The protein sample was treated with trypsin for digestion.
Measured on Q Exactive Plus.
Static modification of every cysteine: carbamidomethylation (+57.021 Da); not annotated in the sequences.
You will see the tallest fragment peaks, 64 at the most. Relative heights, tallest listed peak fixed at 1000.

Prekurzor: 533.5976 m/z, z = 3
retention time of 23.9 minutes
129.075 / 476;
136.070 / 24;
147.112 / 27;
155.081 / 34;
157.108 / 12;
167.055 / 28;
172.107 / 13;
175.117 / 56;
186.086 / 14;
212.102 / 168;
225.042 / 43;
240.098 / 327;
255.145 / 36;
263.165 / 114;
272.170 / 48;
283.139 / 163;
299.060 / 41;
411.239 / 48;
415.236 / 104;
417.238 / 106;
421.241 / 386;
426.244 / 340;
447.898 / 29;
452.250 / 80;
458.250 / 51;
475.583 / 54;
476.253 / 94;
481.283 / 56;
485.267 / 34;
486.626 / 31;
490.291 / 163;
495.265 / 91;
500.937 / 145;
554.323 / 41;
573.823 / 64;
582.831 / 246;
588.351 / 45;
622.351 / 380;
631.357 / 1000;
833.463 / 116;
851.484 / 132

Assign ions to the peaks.
  175.117 y1
  272.170 y2
  263.165 y4++
  851.484 y8
  426.244 y8++
  490.291 y9++
  554.323 y10++
  582.831 y11++
  631.357 y12++
  421.241 y12+++
  157.108 y1-H2O
  255.145 y2-NH3
  833.463 y8-H2O
  417.238 y8-H2O++
  481.283 y9-H2O++
  573.823 y11-H2O++
  622.351 y12-H2O++
  240.098 b2-H3PO4
  500.937 precursor-H3PO4+++
  155.081 internal-PG
  186.086 internal-GQ
  283.139 internal-QPG

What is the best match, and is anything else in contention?
1. [Acetyl]-S[Phospho]QPGQKPAASPRPR [near certain, 99%]